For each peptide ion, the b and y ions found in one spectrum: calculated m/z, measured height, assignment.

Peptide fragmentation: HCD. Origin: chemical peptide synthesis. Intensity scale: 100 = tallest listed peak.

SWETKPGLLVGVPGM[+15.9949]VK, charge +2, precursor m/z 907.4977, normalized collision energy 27
m/z 147.113 intensiteit 4 y1
m/z 246.181 intensiteit 5 y2
m/z 274.119 intensiteit 44 b2
m/z 393.217 intensiteit 1 y3
m/z 403.161 intensiteit 30 b3
m/z 450.235 intensiteit 2 b8++
m/z 450.238 intensiteit 2 y4
m/z 504.209 intensiteit 39 b4
m/z 547.291 intensiteit 88 y5
m/z 591.849 intensiteit 4 y12++
m/z 632.304 intensiteit 11 b5
m/z 646.359 intensiteit 3 y6
m/z 655.897 intensiteit 10 y13++
m/z 703.381 intensiteit 21 y7
m/z 706.421 intensiteit 16 y14++
m/z 729.357 intensiteit 4 b6
m/z 770.942 intensiteit 8 y15++
m/z 784.911 intensiteit 1 b15++
m/z 786.378 intensiteit 1 b7
m/z 802.449 intensiteit 10 y8
m/z 834.445 intensiteit 2 b16++
m/z 863.982 intensiteit 1 y16++
m/z 899.462 intensiteit 14 b8
m/z 915.533 intensiteit 10 y9
m/z 1012.546 intensiteit 4 b9
m/z 1028.617 intensiteit 1 y10
m/z 1085.639 intensiteit 5 y11
m/z 1111.615 intensiteit 6 b10
m/z 1168.636 intensiteit 3 b11
m/z 1182.692 intensiteit 100 y12
m/z 1267.704 intensiteit 24 b12
m/z 1310.786 intensiteit 4 y13
m/z 1411.834 intensiteit 3 y14
m/z 1540.877 intensiteit 2 y15
m/z 1568.814 intensiteit 1 b15
m/z 1667.883 intensiteit 1 b16

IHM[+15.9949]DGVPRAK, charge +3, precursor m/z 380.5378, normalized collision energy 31
m/z 147.113 intensiteit 1 y1
m/z 218.150 intensiteit 1 y2
m/z 236.156 intensiteit 15 y4++
m/z 251.150 intensiteit 14 b2
m/z 257.110 intensiteit 3 b4++
m/z 285.621 intensiteit 5 b5++
m/z 314.200 intensiteit 1 y6++
m/z 371.714 intensiteit 1 y7++
m/z 374.251 intensiteit 3 y3
m/z 398.186 intensiteit 2 b3
m/z 445.232 intensiteit 1 y8++
m/z 471.304 intensiteit 100 y4
m/z 513.213 intensiteit 2 b4
m/z 513.761 intensiteit 6 y9++
m/z 570.234 intensiteit 20 b5
m/z 570.372 intensiteit 2 y5
m/z 627.394 intensiteit 6 y6
m/z 669.302 intensiteit 1 b6
m/z 742.421 intensiteit 5 y7
m/z 889.456 intensiteit 1 y8

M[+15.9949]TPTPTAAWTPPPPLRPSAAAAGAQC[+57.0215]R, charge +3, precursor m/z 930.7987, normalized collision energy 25
m/z 175.119 intensiteit 1 y1
m/z 249.090 intensiteit 18 b2
m/z 346.143 intensiteit 1 b3
m/z 447.191 intensiteit 9 b4
m/z 591.267 intensiteit 1 y5
m/z 645.291 intensiteit 1 b6
m/z 713.373 intensiteit 2 y14++
m/z 716.328 intensiteit 2 b7
m/z 761.899 intensiteit 3 y15++
m/z 787.365 intensiteit 4 b8
m/z 810.425 intensiteit 8 y16++
m/z 858.952 intensiteit 100 y17++
m/z 909.476 intensiteit 42 y18++
m/z 973.445 intensiteit 2 b9
m/z 994.009 intensiteit 1 b19++
m/z 1002.515 intensiteit 27 y19++
m/z 1038.034 intensiteit 19 y20++
m/z 1059.500 intensiteit 2 y11
m/z 1073.552 intensiteit 8 y21++
m/z 1124.076 intensiteit 3 y22++
m/z 1164.594 intensiteit 1 b24++
m/z 1172.603 intensiteit 34 y23++
m/z 1223.126 intensiteit 4 y24++
m/z 1271.653 intensiteit 28 y25++

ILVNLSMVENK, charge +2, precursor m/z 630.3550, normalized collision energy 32
m/z 147.113 intensiteit 19 y1
m/z 227.175 intensiteit 100 b2
m/z 261.156 intensiteit 26 y2
m/z 326.244 intensiteit 10 b3
m/z 390.198 intensiteit 15 y3
m/z 440.287 intensiteit 7 b4
m/z 489.267 intensiteit 25 y4
m/z 620.307 intensiteit 19 y5
m/z 707.339 intensiteit 60 y6
m/z 820.423 intensiteit 24 y7
m/z 934.466 intensiteit 68 y8
m/z 1033.535 intensiteit 73 y9
m/z 1146.619 intensiteit 20 y10

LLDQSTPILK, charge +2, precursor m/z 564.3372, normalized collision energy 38
m/z 147.113 intensiteit 16 y1
m/z 227.175 intensiteit 23 b2
m/z 260.197 intensiteit 38 y2
m/z 342.202 intensiteit 6 b3
m/z 373.281 intensiteit 5 y3
m/z 470.334 intensiteit 100 y4
m/z 571.381 intensiteit 14 y5
m/z 658.413 intensiteit 24 y6
m/z 755.393 intensiteit 3 b7
m/z 786.472 intensiteit 15 y7
m/z 901.499 intensiteit 50 y8
m/z 1014.583 intensiteit 9 y9

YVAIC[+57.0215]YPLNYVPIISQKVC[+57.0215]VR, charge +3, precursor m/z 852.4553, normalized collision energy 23
m/z 175.119 intensiteit 1 y1
m/z 263.139 intensiteit 29 b2
m/z 331.194 intensiteit 1 y5++
m/z 334.176 intensiteit 48 b3
m/z 434.218 intensiteit 2 y3
m/z 438.740 intensiteit 1 y7++
m/z 447.260 intensiteit 13 b4
m/z 533.286 intensiteit 1 y4
m/z 600.350 intensiteit 13 y10++
m/z 607.291 intensiteit 8 b5
m/z 649.884 intensiteit 3 y11++
m/z 661.381 intensiteit 1 y5
m/z 731.416 intensiteit 3 y12++
m/z 770.354 intensiteit 9 b6
m/z 788.437 intensiteit 4 y13++
m/z 789.440 intensiteit 2 y6
m/z 844.979 intensiteit 3 y14++
m/z 876.472 intensiteit 5 y7
m/z 893.506 intensiteit 100 y15++
m/z 975.037 intensiteit 53 y16++
m/z 989.556 intensiteit 2 y8
m/z 1055.053 intensiteit 78 y17++
m/z 1094.534 intensiteit 3 b9
m/z 1102.640 intensiteit 1 y9
m/z 1111.595 intensiteit 17 y18++
m/z 1147.113 intensiteit 32 y19++
m/z 1199.693 intensiteit 27 y10
m/z 1257.597 intensiteit 2 b10
m/z 1298.761 intensiteit 3 y11
m/z 1356.666 intensiteit 1 b11
m/z 1461.825 intensiteit 1 y12
m/z 1575.868 intensiteit 1 y13
m/z 1786.004 intensiteit 1 y15

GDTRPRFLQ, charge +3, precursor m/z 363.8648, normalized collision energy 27
m/z 147.076 intensiteit 54 y1
m/z 173.056 intensiteit 12 b2
m/z 342.183 intensiteit 50 b6++
m/z 415.717 intensiteit 52 b7++
m/z 459.269 intensiteit 100 y7++
m/z 472.259 intensiteit 63 b8++
m/z 516.783 intensiteit 19 y8++
m/z 660.383 intensiteit 10 y5

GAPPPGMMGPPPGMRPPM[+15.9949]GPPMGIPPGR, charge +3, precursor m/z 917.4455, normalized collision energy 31
m/z 175.119 intensiteit 13 y1
m/z 226.119 intensiteit 24 b3
m/z 323.171 intensiteit 9 b4
m/z 426.246 intensiteit 30 y4
m/z 660.334 intensiteit 8 y13++
m/z 880.941 intensiteit 16 y17++
m/z 929.468 intensiteit 13 y18++
m/z 977.994 intensiteit 34 y19++
m/z 1006.505 intensiteit 46 y20++
m/z 1072.025 intensiteit 20 y21++
m/z 1137.545 intensiteit 8 y22++
m/z 1166.056 intensiteit 13 y23++
m/z 1214.583 intensiteit 100 y24++
m/z 1222.607 intensiteit 11 y12
m/z 1263.109 intensiteit 38 y25++
m/z 1319.660 intensiteit 7 y13

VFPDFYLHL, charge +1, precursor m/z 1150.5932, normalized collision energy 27
m/z 269.161 intensiteit 100 y2
m/z 382.245 intensiteit 33 y3
m/z 545.308 intensiteit 9 y4
m/z 606.292 intensiteit 8 b5
m/z 692.377 intensiteit 15 y5
m/z 769.356 intensiteit 13 b6
m/z 882.440 intensiteit 11 b7
m/z 904.456 intensiteit 21 y7
m/z 1019.499 intensiteit 12 b8

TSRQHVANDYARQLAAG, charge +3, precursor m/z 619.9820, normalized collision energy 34
m/z 147.076 intensiteit 23 y2
m/z 218.114 intensiteit 4 y3
m/z 305.656 intensiteit 69 b5++
m/z 345.188 intensiteit 5 b3
m/z 355.191 intensiteit 55 b6++
m/z 390.709 intensiteit 28 b7++
m/z 447.731 intensiteit 10 b8++
m/z 473.247 intensiteit 8 b4
m/z 505.244 intensiteit 32 b9++
m/z 586.776 intensiteit 4 b10++
m/z 610.306 intensiteit 100 b5
m/z 615.357 intensiteit 7 y6
m/z 686.394 intensiteit 16 y7
m/z 700.345 intensiteit 15 b12++
m/z 709.374 intensiteit 13 b6
m/z 764.374 intensiteit 39 b13++
m/z 780.411 intensiteit 5 b7
m/z 820.916 intensiteit 29 b14++
m/z 849.458 intensiteit 22 y8
m/z 856.435 intensiteit 38 b15++
m/z 964.485 intensiteit 13 y9
m/z 1009.481 intensiteit 9 b9
m/z 1078.528 intensiteit 23 y10
m/z 1149.565 intensiteit 42 y11

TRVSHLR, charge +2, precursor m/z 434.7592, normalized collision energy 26
m/z 175.119 intensiteit 100 y1
m/z 258.156 intensiteit 10 b2
m/z 291.161 intensiteit 8 b5++
m/z 347.703 intensiteit 10 b6++
m/z 512.294 intensiteit 18 y4
m/z 581.315 intensiteit 28 b5
m/z 611.362 intensiteit 44 y5
m/z 694.399 intensiteit 48 b6

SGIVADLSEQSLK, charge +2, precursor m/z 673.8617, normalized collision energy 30
m/z 145.061 intensiteit 2 b2
m/z 147.113 intensiteit 12 y1
m/z 258.145 intensiteit 92 b3
m/z 260.197 intensiteit 3 y2
m/z 347.229 intensiteit 14 y3
m/z 357.213 intensiteit 20 b4
m/z 428.250 intensiteit 8 b5
m/z 475.287 intensiteit 9 y4
m/z 543.277 intensiteit 6 b6
m/z 545.293 intensiteit 2 y10++
m/z 601.835 intensiteit 1 y11++
m/z 604.330 intensiteit 10 y5
m/z 656.361 intensiteit 3 b7
m/z 691.362 intensiteit 36 y6
m/z 743.393 intensiteit 1 b8
m/z 804.446 intensiteit 24 y7
m/z 919.473 intensiteit 58 y8
m/z 990.510 intensiteit 100 y9
m/z 1089.579 intensiteit 52 y10

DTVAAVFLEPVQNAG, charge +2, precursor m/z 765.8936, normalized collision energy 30
m/z 147.076 intensiteit 9 y2
m/z 217.082 intensiteit 14 b2
m/z 261.119 intensiteit 11 y3
m/z 316.150 intensiteit 34 b3
m/z 387.187 intensiteit 51 b4
m/z 389.178 intensiteit 21 y4
m/z 458.225 intensiteit 82 b5
m/z 557.293 intensiteit 43 b6
m/z 585.299 intensiteit 100 y6
m/z 704.361 intensiteit 19 b7
m/z 714.342 intensiteit 23 y7
m/z 817.445 intensiteit 7 b8
m/z 946.488 intensiteit 7 b9
m/z 974.494 intensiteit 8 y9

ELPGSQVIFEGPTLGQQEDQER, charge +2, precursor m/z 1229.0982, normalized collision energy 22
m/z 175.119 intensiteit 4 y1
m/z 243.134 intensiteit 1 b2
m/z 304.162 intensiteit 2 y2
m/z 397.208 intensiteit 1 b4
m/z 432.220 intensiteit 4 y3
m/z 484.240 intensiteit 1 b5
m/z 547.247 intensiteit 4 y4
m/z 612.299 intensiteit 4 b6
m/z 676.290 intensiteit 3 y5
m/z 711.367 intensiteit 14 b7
m/z 804.348 intensiteit 5 y6
m/z 824.451 intensiteit 20 b8
m/z 873.918 intensiteit 1 y15++
m/z 932.407 intensiteit 2 y7
m/z 971.520 intensiteit 9 b9
m/z 987.482 intensiteit 3 y17++
m/z 989.428 intensiteit 26 y8
m/z 1030.998 intensiteit 1 y18++
m/z 1100.562 intensiteit 19 b10
m/z 1102.512 intensiteit 6 y9
m/z 1108.035 intensiteit 100 y20++
m/z 1157.584 intensiteit 8 b11
m/z 1164.577 intensiteit 1 y21++
m/z 1203.560 intensiteit 1 y10
m/z 1300.613 intensiteit 14 y11
m/z 1355.684 intensiteit 1 b13
m/z 1357.634 intensiteit 31 y12
m/z 1468.768 intensiteit 6 b14
m/z 1486.677 intensiteit 11 y13
m/z 1525.790 intensiteit 1 b15
m/z 1633.745 intensiteit 18 y14
m/z 1653.848 intensiteit 1 b16
m/z 1746.829 intensiteit 8 y15
m/z 1781.907 intensiteit 1 b17
m/z 1845.898 intensiteit 2 y16
m/z 1973.956 intensiteit 1 y17